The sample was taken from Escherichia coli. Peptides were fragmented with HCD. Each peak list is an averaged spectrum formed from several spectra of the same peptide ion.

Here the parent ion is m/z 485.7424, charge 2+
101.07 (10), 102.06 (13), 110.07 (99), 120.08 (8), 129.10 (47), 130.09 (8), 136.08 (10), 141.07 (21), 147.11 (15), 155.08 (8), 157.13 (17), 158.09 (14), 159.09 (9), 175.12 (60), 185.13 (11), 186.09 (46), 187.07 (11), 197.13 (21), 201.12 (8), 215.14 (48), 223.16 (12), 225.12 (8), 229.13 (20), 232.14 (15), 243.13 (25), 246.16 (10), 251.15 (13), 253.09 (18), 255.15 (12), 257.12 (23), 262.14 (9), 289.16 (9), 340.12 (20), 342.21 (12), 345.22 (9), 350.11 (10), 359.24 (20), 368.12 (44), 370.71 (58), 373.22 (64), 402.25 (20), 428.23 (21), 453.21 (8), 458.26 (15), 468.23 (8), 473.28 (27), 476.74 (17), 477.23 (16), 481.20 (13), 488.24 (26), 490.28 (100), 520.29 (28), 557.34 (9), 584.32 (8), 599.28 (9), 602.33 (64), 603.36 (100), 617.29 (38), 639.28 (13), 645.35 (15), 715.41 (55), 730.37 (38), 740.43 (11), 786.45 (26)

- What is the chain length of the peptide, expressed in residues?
  It contains 8 residues.

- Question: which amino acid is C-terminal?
  Arginine (R)

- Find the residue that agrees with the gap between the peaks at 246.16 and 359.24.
  Gap of 113.08 observed, consistent with residue mass 113.08 for leucine or isoleucine (L/I).

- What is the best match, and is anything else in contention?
  N[Deamidated]DHLMLAR
Certainty: near certain

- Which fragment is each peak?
    110.07 H immonium
  157.13 internal-LA-CO
  158.09 y1-NH3
  175.12 y1
  185.13 internal-LA
  223.16 internal-HL-CO
  229.13 y2-NH3
  246.16 y2
  251.15 internal-HL
  253.09 internal-DH
  340.12 a3
  342.21 y3-NH3
  350.11 b3-H2O
  359.24 y3
  368.12 b3
  370.71 y6 2+
  428.23 y7 2+
  453.21 a4
  476.74 precursor-H2O 2+
  477.23 precursor-NH3 2+
  481.20 b4
  490.28 y4
  603.36 y5
  740.43 y6

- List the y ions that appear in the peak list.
  y1, y2, y3, y4, y5, y6 and y7.

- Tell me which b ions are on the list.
  b3 and b4.